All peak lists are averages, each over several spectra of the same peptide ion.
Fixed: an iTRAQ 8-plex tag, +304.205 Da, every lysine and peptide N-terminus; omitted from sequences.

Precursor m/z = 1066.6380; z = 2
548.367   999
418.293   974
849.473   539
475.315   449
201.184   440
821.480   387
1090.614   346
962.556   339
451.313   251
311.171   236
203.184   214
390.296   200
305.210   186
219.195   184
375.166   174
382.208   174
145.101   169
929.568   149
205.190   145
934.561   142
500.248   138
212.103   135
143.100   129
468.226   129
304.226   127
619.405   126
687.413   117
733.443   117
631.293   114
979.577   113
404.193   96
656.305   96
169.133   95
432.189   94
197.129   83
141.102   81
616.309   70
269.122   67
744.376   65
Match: LGPNYLQLPVNAPK (0.99)
PTMs: only the fixed ones
Elemental formula: C85[13C]14H162N24[15N]2O25
Calculated monoisotopic mass: 2131.2615 Da
Stretches of unproven order: P3-Y5, P9-V10
Labelled peaks: 451.313: y_1, 548.367: y_2, 619.405: y_3, 733.443: y_4, 929.568: y_6, 418.293: b_1, 475.315: b_2, 849.473: b_5, 962.556: b_6, 1090.614: b_7, 390.296: a_1, 821.480: a_5, 934.561: a_6, 169.133: int. PV-CO, 197.129: int. PV, 212.103: int. PN, 269.122: int. GPN, 311.171: int. PVN, 375.166: int. PNY, 382.208: int. PVNA, 432.189: int. GPNY, 616.309: int. PNYLQ, 305.210: intact tag

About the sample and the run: Derived from Arabidopsis thaliana. Fragmentation was done with HCD.